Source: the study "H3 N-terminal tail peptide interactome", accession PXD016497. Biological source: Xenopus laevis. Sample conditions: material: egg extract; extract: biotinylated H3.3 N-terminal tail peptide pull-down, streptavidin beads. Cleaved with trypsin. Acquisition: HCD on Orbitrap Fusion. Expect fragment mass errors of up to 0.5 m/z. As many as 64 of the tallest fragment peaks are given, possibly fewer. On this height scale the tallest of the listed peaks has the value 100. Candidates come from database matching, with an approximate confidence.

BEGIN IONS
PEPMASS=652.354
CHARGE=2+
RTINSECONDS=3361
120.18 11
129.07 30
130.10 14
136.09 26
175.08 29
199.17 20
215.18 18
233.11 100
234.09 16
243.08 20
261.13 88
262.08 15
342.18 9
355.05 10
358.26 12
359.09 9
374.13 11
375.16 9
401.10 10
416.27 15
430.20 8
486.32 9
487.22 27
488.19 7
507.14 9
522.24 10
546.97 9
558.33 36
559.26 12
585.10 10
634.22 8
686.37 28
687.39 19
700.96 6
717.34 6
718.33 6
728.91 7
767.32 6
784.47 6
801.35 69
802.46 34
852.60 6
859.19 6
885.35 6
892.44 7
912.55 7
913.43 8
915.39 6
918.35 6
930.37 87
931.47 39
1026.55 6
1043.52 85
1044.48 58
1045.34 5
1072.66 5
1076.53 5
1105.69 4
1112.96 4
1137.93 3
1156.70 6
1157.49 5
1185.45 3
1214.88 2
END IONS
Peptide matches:
#1 FLLEDQAAQIR [0.99]
Modified residues: none; Elemental formula: C58H94N16O18; Matched intensity: 69%; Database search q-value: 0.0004; Order not shown by the fragments: Q9-I10
Peak identities: {"y1": 175.08, "a2": 233.11, "b2-H2O": 243.08, "b2": 261.13, "b3": 374.13, "y7(2+)": 401.10, "y3": 416.27, "y4": 487.22, "y4 M+1": 488.19, "y9(2+)": 522.24, "y5": 558.33, "y5 M+1": 559.26, "y6": 686.37, "a6": 718.33, "y7-NH3": 784.47, "y7": 801.35, "y7 M+1": 802.46, "y8-H2O": 912.55, "y8-NH3": 913.43, "y8": 930.37, "y8 M+1": 931.47, "y9-NH3": 1026.55, "y9": 1043.52, "y9 M+1": 1044.48, "y10": 1156.70}